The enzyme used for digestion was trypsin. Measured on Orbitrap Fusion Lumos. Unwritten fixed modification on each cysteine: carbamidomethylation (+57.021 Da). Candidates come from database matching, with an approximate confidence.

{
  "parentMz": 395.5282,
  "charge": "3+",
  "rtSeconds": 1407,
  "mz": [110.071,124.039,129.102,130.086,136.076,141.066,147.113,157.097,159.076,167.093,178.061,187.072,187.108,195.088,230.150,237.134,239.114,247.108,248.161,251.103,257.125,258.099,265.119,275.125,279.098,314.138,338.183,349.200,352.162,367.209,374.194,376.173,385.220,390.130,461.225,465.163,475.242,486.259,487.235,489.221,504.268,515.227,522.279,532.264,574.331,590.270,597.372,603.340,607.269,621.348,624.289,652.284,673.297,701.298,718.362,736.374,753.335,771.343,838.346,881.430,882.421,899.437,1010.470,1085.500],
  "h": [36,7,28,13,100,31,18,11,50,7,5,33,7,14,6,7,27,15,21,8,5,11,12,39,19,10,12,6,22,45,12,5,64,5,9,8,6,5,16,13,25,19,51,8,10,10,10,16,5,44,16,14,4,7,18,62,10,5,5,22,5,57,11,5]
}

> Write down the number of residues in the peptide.
Residue count: 10.

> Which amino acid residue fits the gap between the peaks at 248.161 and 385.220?
The peaks are 137.059 apart, matching histidine (H) with residue mass 137.059.

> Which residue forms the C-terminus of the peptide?
That is lysine (K).

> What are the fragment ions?
  147.113 y1+
  248.161 y2+
  385.220 y3+
  522.279 y4+
  621.348 y5+
  736.374 y6+
  899.437 y7+
  1085.500 y9+
  157.097 b2+
  130.086 y1-NH3+
  230.150 y2-H2O+
  367.209 y3-H2O+
  504.268 y4-H2O+
  603.340 y5-H2O+
  718.362 y6-H2O+
  881.430 y7-H2O+
  1010.470 y8-H2O+
  129.102 a2+
  159.076 int(GE-CO)
  187.072 int(GE)
  237.134 int(VH)
  239.114 int(HT)
  251.103 int(YD-CO)
  275.125 int(HH)
  279.098 int(YD)
  352.162 int(DVH)
  374.194 int(VHH)
  376.173 int(HHT)
  465.163 int(GEYD)
  475.242 int(VHHT)
  489.221 int(DVHH)
  515.227 int(YDVH)
  110.071 immonium H
  136.076 immonium Y

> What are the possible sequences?
VGEYDVHHTK, very strong, 99%

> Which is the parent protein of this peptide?
Peptidase S1 domain-containing protein (g.35486, A0A1B6FSL4, Cuerna arida), residues 219 to 228 (other genes whose proteins hold it: 2).